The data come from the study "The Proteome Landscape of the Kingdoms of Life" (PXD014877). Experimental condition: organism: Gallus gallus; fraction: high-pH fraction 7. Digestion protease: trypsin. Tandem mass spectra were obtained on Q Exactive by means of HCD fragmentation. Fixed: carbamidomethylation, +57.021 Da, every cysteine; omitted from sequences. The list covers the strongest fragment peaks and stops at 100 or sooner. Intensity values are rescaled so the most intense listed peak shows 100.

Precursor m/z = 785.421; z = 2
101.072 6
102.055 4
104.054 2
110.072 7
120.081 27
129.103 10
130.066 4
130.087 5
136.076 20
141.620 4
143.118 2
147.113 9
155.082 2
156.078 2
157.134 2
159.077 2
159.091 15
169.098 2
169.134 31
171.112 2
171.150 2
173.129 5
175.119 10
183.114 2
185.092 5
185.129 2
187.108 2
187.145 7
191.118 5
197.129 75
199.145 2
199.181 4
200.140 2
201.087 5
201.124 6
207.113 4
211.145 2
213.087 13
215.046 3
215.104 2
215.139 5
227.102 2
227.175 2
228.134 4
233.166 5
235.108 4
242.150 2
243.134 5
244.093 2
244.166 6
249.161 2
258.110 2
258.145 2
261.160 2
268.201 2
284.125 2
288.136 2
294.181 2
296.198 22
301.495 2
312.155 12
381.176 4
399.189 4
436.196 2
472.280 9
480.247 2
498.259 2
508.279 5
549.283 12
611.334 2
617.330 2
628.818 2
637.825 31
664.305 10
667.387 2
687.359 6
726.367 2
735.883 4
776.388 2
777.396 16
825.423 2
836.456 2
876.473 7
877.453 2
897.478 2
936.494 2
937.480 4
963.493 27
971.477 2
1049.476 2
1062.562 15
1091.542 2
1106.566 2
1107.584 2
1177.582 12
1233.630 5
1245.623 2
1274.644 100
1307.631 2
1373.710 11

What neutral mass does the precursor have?
Neutral mass = 2 × (m/z − 1.00728) = 1568.827 Da.

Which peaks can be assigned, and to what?
y1 +R 175.119
y3 +TC 436.196
y4 +L 549.283
y5 +D 664.305
y6 +L 777.396
y8 +SV 963.493
y9 +V 1062.562
y10 +D 1177.582
y11 +P 1274.644
y11^2+ 637.825
y12 +V 1373.710
y12^2+ 687.359
y13^2+ +P 735.883
b2 +VP 197.129
b3 +V 296.198
b5 +PD 508.279
y11-18^2+ 628.818
a2 169.134
a3 268.201
internal VS-18 169.098
internal PD-28 185.092
internal VS 187.108
internal LT-28 187.145
internal PD 213.087
internal DV 215.104
internal LT 215.139
internal PVP 294.181
internal VPD 312.155
internal PDVS 399.189
internal PDVSV 498.259

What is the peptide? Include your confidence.
VPVPDVSVLDLTCR, probability 99%

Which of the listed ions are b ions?
b2, b3 and b5.

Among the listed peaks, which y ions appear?
y1, y3, y4, y5, y6, y8, y9, y10, y11, y12 and y13.